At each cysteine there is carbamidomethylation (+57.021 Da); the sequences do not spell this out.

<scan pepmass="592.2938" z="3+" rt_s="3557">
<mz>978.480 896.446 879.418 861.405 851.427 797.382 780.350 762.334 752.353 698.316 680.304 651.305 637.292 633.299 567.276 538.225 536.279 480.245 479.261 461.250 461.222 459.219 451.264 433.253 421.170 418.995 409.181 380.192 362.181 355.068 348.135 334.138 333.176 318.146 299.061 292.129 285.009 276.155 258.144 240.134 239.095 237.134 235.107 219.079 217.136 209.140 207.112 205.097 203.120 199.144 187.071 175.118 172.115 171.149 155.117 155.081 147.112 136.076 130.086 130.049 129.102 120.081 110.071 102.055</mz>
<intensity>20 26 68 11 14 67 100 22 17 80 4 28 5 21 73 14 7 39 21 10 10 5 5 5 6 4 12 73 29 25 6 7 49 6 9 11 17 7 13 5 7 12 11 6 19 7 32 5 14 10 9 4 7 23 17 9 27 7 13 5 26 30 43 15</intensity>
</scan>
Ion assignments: 147.112 is y1; 276.155 is y2; 333.176 is y3; 480.245 is y4; 567.276 is y5; 698.316 is y6; 797.382 is y7; 896.446 is y8; 380.192 is b3; 479.261 is b4; 240.134 is b4^2; 536.279 is b5; 651.305 is b6; 780.350 is b7; 879.418 is b8; 978.480 is b9; 129.102 is y1-H2O; 130.086 is y1-NH3; 258.144 is y2-H2O; 680.304 is y6-H2O; 362.181 is b3-H2O; 461.250 is b4-H2O; 633.299 is b6-H2O; 762.334 is b7-H2O; 861.405 is b8-H2O; 102.055 is a1; 451.264 is a4; 752.353 is a7; 851.427 is a8; 171.149 is internal VV-CO; 187.071 is internal GE; 199.144 is internal VV; 205.097 is internal FG; 207.112 is internal SF-CO; 209.140 is internal HV-CO; 219.079 is internal MS; 235.107 is internal SF; 237.134 is internal HV; 292.129 is internal SFG; 318.146 is internal VMS; 334.138 is internal FGE; 409.181 is internal HVGD; 421.170 is internal SFGE; 110.071 is imm(H); 120.081 is imm(F)
Best candidate: ELHVGDEVVVMSFGEK
Probability: 99%
Also possible: none
PTMs: none | Formula: C78H123N19O26S | Protein: ABC3 transporter permease C-terminal domain-containing protein (HMPREF9195_02080, A0AA87NKJ6) | Protein positions: 195-210 | Stretches of unproven order: E1-H3

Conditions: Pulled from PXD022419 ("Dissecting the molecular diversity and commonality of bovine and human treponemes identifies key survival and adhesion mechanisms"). The digesting enzyme was trypsin. The instrument in this experiment was Q Exactive.